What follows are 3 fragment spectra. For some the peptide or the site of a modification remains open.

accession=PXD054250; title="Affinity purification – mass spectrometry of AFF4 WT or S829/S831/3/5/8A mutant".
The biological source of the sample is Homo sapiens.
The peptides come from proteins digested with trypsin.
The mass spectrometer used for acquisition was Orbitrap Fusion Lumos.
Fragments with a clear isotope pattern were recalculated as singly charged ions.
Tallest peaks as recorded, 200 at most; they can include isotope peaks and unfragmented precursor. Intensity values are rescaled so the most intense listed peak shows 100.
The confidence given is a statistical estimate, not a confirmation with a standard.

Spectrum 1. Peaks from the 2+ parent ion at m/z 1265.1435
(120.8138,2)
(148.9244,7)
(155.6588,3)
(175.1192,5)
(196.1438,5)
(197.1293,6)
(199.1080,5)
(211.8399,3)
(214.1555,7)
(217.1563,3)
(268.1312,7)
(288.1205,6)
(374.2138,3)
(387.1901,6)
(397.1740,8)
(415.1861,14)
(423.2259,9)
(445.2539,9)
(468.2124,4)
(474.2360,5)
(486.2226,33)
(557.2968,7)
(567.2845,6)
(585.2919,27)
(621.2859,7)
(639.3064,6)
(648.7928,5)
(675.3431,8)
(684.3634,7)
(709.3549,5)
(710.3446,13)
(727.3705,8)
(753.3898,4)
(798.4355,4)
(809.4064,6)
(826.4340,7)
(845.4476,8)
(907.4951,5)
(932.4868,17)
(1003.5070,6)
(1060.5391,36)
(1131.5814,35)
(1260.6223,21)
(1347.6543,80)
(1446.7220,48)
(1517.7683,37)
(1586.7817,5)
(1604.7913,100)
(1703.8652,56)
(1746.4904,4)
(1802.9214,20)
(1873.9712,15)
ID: QLPTSEAVVSAVSEAGASGITEAQAR
ID confidence: 0.99
PTMs: none
Precursor mass error: +0.2 ppm
Explained intensity: 88%
Source protein: SUN domain-containing protein 1 (SUN1, O94901)
Species: Homo sapiens
Peak annotations: 1604.79 -> y17, 1347.65 -> y14, 1703.87 -> y18, 1446.72 -> y15, 1517.77 -> y16, 1060.54 -> y11, 1131.58 -> y12, 486.22 -> internal PTSEA, 585.29 -> internal PTSEAV, 1260.62 -> y13, 1802.92 -> y19, 932.49 -> y9, 1873.97 -> y20, 415.19 -> internal PTSE, 710.34 -> b7-NH3, 445.25 -> y4, 423.23 -> b4-NH3, 845.45 -> y8, 675.34 -> y6, 727.37 -> b7, 826.43 -> b8, 214.16 -> a2, 1003.51 -> y10, 387.19 -> internal SEAV, 809.41 -> b8-NH3, 288.12 -> internal SEA, 639.31 -> b6-NH3, 199.11 -> internal PT, 907.50 -> b9-H2O, 1586.78 -> y17-H2O, 175.12 -> y1, 709.35 -> b7-H2O, 798.44 -> a8, 374.21 -> y3

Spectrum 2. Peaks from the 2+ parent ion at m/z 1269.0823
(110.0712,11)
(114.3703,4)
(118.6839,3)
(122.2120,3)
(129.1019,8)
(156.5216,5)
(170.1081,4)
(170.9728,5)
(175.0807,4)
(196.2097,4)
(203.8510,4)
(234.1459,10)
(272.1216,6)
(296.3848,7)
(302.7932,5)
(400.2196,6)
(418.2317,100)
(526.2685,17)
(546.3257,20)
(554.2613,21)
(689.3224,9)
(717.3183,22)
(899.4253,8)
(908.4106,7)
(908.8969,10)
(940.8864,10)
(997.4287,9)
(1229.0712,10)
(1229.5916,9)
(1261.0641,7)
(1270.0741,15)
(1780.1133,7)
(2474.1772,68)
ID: LSSEHYSSQSHGNSM(ox)TELKPSSK
ID confidence: 0.60
Peak annotations: 418.23 -> y4, 717.32 -> b6, 554.26 -> b5, 546.33 -> y5, 526.27 -> a5, 110.07 -> imm. H, 234.15 -> y2, 129.10 -> y1-H2O, 400.22 -> y4-H2O

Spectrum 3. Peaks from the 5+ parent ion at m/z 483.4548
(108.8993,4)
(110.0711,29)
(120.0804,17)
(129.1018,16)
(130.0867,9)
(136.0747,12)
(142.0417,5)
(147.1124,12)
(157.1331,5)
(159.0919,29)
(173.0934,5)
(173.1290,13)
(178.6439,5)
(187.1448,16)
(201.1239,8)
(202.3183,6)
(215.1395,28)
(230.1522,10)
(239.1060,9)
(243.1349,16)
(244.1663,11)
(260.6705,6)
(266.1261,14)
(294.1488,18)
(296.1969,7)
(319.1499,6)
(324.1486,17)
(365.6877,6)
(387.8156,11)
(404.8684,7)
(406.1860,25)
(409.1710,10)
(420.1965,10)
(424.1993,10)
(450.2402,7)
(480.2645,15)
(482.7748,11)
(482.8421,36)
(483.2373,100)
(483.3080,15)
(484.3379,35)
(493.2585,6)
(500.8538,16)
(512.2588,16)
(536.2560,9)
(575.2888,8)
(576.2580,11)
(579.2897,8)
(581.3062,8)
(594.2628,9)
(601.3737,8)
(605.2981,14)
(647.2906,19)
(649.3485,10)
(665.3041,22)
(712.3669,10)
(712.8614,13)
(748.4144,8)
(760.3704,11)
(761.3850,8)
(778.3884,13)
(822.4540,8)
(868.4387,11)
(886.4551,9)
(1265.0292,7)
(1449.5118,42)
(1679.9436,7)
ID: LEAQHQALVTLWHQLHVDM(ox)K
ID confidence: 0.99
PTMs: oxidation on M19
Precursor mass error: +0.2 ppm
Explained intensity: 30%
Source protein: Plectin (PLEC, Q15149)
Species: Homo sapiens
Peak annotations: 110.07 -> imm. H, 159.09 -> imm. W, 215.14 -> a2, 294.15 -> y2, 512.26 -> y8++, 129.10 -> y1-H2O, 243.13 -> b2, 605.30 -> y9++, 778.39 -> b7, 147.11 -> y1, 868.44 -> y7-H2O, 760.37 -> b7-H2O, 712.37 -> y11++, 230.15 -> y2-CH4SO, 409.17 -> y3, 130.09 -> y1-NH3, 886.46 -> y7, 579.29 -> b5, 822.45 -> y7-CH4SO, 581.31 -> y5-CH4SO